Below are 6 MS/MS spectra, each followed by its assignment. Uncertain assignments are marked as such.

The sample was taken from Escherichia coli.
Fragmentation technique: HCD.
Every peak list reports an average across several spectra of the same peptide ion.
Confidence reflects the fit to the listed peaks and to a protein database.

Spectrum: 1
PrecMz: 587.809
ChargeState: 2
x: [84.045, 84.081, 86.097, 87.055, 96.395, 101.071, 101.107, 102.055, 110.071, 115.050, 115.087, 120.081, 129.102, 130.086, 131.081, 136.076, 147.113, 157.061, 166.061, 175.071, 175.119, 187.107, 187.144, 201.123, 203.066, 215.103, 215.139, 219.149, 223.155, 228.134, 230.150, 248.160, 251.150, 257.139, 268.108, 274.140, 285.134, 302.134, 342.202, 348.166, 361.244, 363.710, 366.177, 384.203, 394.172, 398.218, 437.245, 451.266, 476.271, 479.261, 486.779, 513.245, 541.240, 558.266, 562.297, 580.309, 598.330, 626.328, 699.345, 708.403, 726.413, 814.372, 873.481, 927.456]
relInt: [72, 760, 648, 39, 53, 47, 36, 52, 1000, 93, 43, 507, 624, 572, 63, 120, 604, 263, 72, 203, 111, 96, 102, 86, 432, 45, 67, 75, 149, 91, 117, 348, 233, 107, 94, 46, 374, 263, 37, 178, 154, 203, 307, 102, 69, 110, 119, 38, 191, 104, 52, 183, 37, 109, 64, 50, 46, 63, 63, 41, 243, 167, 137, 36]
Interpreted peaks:
- 147.113: y1+
- 248.160: y2+
- 361.244: y3+
- 476.271: y4+
- 726.413: y6+
- 363.710: y6++
- 873.481: y7+
- 437.245: y7++
- 486.779: y8++
- 203.066: b2+
- 302.134: b3+
- 699.345: b6+
- 814.372: b7+
- 927.456: b8+
- 129.102: y1-H2O+
- 130.086: y1-NH3+
- 230.150: y2-H2O+
- 708.403: y6-H2O+
- 175.071: a2+
- 274.140: a3+
- 187.107: internal DV-CO
- 187.144: internal LT-CO
- 215.103: internal DV
- 215.139: internal LT
- 223.155: internal HL-CO
- 251.150: internal HL
- 257.139: internal FH-CO
- 285.134: internal FH
- 342.202: internal LDL
- 366.177: internal HLD
- 384.203: internal VFH
- 398.218: internal FHL
- 479.261: internal HLDL
- 513.245: internal FHLD
- 84.081: imm(K-NH3)
- 86.097: imm(L/I)
- 101.107: imm(K)
- 110.071: imm(H)
- 120.081: imm(F)
Match: SDVFHLDLTK
Chance of being right: 99%
Residues whose order the peaks leave open: S1-D2, H5-L6

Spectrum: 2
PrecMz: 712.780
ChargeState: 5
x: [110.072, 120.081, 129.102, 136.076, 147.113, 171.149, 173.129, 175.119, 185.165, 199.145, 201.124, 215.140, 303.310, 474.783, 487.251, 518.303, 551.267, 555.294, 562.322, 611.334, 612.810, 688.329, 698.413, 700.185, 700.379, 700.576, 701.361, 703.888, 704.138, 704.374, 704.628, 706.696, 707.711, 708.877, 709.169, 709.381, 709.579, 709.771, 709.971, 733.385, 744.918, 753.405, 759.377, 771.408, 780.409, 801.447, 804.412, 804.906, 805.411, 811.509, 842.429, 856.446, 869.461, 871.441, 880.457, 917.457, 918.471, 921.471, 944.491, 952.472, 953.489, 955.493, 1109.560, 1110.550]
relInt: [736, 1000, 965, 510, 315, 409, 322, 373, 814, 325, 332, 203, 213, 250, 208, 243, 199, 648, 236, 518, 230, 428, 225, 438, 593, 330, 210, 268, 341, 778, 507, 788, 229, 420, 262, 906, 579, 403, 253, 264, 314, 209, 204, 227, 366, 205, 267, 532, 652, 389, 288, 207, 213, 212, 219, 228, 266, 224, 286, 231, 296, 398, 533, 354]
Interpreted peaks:
- 175.119: y1+
- 551.267: y5+
- 688.329: y6+
- 759.377: y7+
- 780.409: y23+++
- 842.429: y25+++
- 871.441: y26+++
- 698.413: b6+
- 811.509: b7+
- 474.783: b8++
- 518.303: b9++
- 611.334: b11++
- 744.918: b14++
- 801.447: b15++
- 953.489: y9-H2O+
- 120.081: b2-NH3++
- 921.471: b18-NH3++
- 709.169: parent-H2O^5
- 709.381: parent-NH3^5
- 110.072: imm(H)
- 709.579: parent-NH3^5 13C
- 709.771: parent-NH3^5 13C2
- 709.971: parent-NH3^5 13C3
Match: RVIESLIHSGEPLGLEAGSKAELMAVLAHAGM[Oxidation]TR
Chance of being right: 70%
Alternatives: RVIESLIHSGEPLGLEAGSKAELM[Oxidation]AVLAHAGMTR - 20%
The site of the modification is ambiguous.
Source protein: Biosynthetic arginine decarboxylase (speA, P21170)
Protein positions: 133-166

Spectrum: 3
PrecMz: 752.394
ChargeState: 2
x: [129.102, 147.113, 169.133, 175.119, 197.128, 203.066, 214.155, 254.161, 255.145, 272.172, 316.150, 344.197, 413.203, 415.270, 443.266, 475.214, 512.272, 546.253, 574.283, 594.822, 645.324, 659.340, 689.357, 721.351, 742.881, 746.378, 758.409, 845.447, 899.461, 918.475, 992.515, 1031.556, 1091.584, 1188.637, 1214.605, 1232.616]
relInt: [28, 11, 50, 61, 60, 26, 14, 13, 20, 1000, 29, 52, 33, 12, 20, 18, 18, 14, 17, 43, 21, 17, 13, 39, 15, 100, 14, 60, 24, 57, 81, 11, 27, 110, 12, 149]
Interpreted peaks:
- 175.119: y1+
- 272.172: y2+
- 689.357: y6+
- 746.378: y7+
- 845.447: y8+
- 992.515: y9+
- 1091.584: y10+
- 1188.637: y11+
- 594.822: y11++
- 203.066: b2+
- 316.150: b3+
- 413.203: b4+
- 512.272: b5+
- 659.340: b6+
- 758.409: b7+
- 1232.616: b12+
- 254.161: y2-H2O+
- 255.145: y2-NH3+
- 1214.605: b12-H2O+
- 169.133: internal PV-CO
- 197.128: internal PV
- 344.197: internal PVF
- 443.266: internal PVFV
Match: SDIPVFVGSSKDPR
Chance of being right: 99%
Source protein: Lysine-sensitive aspartokinase 3 (lysC, P08660)
Protein positions: 270-283
Residues whose order the peaks leave open: S1-D2, S9-D12

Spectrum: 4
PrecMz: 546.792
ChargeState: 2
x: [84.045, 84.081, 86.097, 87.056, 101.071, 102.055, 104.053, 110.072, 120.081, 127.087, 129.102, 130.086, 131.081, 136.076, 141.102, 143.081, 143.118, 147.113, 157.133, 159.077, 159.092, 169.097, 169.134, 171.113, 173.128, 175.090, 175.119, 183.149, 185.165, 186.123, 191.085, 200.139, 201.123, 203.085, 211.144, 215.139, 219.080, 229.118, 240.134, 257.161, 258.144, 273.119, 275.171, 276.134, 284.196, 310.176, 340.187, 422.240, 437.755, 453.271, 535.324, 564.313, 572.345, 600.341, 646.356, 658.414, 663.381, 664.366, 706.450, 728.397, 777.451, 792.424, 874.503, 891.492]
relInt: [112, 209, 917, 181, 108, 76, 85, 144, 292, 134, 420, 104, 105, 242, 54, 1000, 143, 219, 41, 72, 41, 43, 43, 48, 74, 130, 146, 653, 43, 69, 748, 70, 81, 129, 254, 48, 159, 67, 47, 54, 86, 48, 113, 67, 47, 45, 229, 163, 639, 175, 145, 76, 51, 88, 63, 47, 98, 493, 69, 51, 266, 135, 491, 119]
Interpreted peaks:
- 147.113: y1+
- 275.171: y2+
- 422.240: y3+
- 535.324: y4+
- 664.366: y5+
- 777.451: y6+
- 874.503: y7+
- 437.755: y7++
- 219.080: b2+
- 129.102: y1-H2O+
- 130.086: y1-NH3+
- 257.161: y2-H2O+
- 258.144: y2-NH3+
- 646.356: y5-H2O+
- 191.085: a2+
- 183.149: internal PI-CO
- 211.144: internal PI
- 276.134: internal FQ
- 340.187: internal PIE
- 453.271: internal PIEL
- 600.341: internal PIELF
- 728.397: internal PIELFQ
- 84.045: imm(E-H2O)
- 84.081: imm(K-NH3)
- 86.097: imm(L/I)
- 101.071: imm(Q)
- 102.055: imm(E)
- 104.053: imm(M)
- 120.081: imm(F)
Match: SMPIELFQK
Chance of being right: 99%
Source protein: Periplasmic oligopeptide-binding protein OppA (oppA, P23843)
Protein positions: 273-281
Residues whose order the peaks leave open: S1-M2

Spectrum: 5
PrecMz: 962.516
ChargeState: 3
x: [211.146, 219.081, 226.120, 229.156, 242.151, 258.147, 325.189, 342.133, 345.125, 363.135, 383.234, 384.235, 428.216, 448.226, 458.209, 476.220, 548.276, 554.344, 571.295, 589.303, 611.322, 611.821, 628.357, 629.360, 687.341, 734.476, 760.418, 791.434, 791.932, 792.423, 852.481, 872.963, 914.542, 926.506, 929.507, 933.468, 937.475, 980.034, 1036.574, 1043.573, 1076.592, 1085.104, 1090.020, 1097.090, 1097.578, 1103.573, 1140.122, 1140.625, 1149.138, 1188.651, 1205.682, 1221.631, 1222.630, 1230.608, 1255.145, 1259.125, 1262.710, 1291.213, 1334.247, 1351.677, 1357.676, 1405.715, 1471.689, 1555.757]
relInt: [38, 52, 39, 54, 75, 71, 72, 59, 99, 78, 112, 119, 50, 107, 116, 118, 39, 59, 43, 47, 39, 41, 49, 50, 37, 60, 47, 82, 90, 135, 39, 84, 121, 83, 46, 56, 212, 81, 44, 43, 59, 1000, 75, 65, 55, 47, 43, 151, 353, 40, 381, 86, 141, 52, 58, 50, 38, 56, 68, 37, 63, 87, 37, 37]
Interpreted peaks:
- 791.434: y14++
- 872.963: y15++
- 929.507: y16++
- 980.034: y17++
- 1036.574: y18++
- 1085.104: y19++
- 1205.682: y21++
- 1334.247: y24++
- 219.081: b2+
- 363.135: b4+
- 476.220: b5+
- 589.303: b6+
- 1076.592: y19-NH3++
- 345.125: b4-H2O+
- 458.209: b5-H2O+
- 571.295: b6-H2O+
- 1140.122: b21-H2O++
- 448.226: a5+
- 211.146: internal PL
- 226.120: internal QP
- 242.151: internal IQ
- 258.147: internal SGI
- 791.932: y14++ 13C
- 792.423: y14++ 13C2
Match: SMSGIIQPLTIYGPHGIREFVETALR
Chance of being right: 90%
Residues whose order the peaks leave open: S1-M2, S3-G4, G13-R26

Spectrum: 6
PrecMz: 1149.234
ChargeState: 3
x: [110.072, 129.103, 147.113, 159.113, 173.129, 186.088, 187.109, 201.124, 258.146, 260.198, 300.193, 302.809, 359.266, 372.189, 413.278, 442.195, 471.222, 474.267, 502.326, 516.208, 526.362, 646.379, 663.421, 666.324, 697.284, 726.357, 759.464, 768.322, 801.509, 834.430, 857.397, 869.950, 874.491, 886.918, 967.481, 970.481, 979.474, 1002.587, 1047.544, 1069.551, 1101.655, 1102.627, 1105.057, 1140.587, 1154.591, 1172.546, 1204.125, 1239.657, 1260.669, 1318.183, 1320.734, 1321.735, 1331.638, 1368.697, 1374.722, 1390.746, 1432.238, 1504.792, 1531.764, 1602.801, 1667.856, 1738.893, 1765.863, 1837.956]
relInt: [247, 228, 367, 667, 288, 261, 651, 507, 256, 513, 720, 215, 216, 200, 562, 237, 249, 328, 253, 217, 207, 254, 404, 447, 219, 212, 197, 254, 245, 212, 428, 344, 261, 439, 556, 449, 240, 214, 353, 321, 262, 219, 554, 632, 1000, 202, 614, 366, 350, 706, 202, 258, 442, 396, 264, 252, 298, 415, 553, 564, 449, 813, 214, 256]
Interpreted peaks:
- 147.113: y1+
- 260.198: y2+
- 502.326: y4+
- 801.509: y7+
- 1102.627: y9+
- 201.124: b2+
- 300.193: b3+
- 413.278: b4+
- 526.362: b5+
- 663.421: b6+
- 1331.638: b11+
- 666.324: b11++
- 886.918: b16++
- 1172.546: b21++
- 129.103: y1-H2O+
- 173.129: a2+
- 442.195: internal PTGAD
- 110.072: imm(H)
Match: SIVLLHPC[Carbamidomethyl]C[Carbamidomethyl]HNPTGADLTNDQWDSVIEILK
Chance of being right: 90%
Residues whose order the peaks leave open: S1-I2, P7-N11, P12-D16, L17-Q21, W22-D23, S24-I26, E27-I28